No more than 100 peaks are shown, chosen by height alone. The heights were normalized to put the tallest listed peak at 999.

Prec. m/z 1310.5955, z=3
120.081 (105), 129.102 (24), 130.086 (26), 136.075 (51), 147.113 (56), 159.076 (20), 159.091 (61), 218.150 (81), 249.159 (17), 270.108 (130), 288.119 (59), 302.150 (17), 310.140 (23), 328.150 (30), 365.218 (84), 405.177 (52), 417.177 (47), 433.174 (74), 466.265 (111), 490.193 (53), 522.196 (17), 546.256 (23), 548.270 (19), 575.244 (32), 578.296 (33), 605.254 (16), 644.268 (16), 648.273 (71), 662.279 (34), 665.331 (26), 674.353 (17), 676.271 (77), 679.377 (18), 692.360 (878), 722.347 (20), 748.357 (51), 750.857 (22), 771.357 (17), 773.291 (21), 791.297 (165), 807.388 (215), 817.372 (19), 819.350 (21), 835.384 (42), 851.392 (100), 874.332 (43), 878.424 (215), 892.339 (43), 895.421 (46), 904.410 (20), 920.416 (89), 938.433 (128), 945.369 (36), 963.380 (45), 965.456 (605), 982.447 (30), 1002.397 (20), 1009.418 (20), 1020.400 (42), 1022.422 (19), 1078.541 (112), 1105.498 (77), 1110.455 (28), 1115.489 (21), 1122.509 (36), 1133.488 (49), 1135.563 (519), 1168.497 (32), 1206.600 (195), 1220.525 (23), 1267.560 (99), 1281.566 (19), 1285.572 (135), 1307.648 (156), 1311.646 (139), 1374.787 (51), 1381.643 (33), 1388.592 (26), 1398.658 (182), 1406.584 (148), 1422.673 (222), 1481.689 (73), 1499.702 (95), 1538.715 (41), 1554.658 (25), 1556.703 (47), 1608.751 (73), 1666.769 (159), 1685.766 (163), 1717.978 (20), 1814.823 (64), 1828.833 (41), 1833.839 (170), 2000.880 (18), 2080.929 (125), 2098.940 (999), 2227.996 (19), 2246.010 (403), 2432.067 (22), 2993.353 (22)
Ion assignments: 120.081 imm F | 129.102 y1-18 | 130.086 y1-17 | 136.075 imm Y | 147.113 y1 | 159.076 internal TG | 159.091 imm W | 218.150 y2 | 249.159 a2 | 270.108 internal PGD | 288.119 internal TGE | 302.150 internal GPF | 310.140 internal PET-18 | 328.150 internal PET | 365.218 y3 | 417.177 internal FPGD | 433.174 internal PGDY | 466.265 y4 | 490.193 internal PGDYG | 522.196 internal DYGW | 546.256 internal PETFA | 578.296 b5 | 605.254 internal PFSGES | 665.331 b6 | 674.353 y6-18 | 676.271 internal PGDYGW | 692.360 y6 | 722.347 b7 | 807.388 y7 | 851.392 b8 | 878.424 y8 | 920.416 b9-18 | 965.456 y9 | 1078.541 y10 | 1122.509 b11 | 1135.563 y11 | 1206.600 y12 | 1267.560 b12-18 | 1285.572 b12 | 1307.648 y13 | 1398.658 b13 | 1422.673 y14 | 1481.689 b14-18 | 1499.702 b14 | 1538.715 b15-18 | 1608.751 y15 | 1685.766 b16 | 1814.823 b17-18 | 1828.833 y17 | 2000.880 y19 | 2080.929 y20-17 | 2227.996 y21-17
Top candidate: YLGPFSGESPSYLTGEFPGDYGWDTAGLSADPETFAK (confident, 99%)
Mods: none
Calculated monoisotopic mass: 3928.7632 Da
Error: +0.4 ppm
Explained intensity: 62%
Bonds covered: 25 of 36
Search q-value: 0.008
Observed mass: 3928.765 Da
Order taken from the database: Y1-F5, S9-S11, G15-E16, F17-P18, G19-D20, Y21-G22, P32-E33

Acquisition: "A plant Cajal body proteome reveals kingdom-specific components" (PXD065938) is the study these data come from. The sample was obtained from Nicotiana benthamiana. Recorded for this sample: material: leaf nuclear fractions and isolated Cajal bodies; extract: fluorescence-activated sorted nuclei and particles, crosslink reversed; method: label-free, Orbitrap Exploris 480, top20 HCD; pooled peak list. Digested with trypsin. Note that fragments of known charge are reported as if singly charged.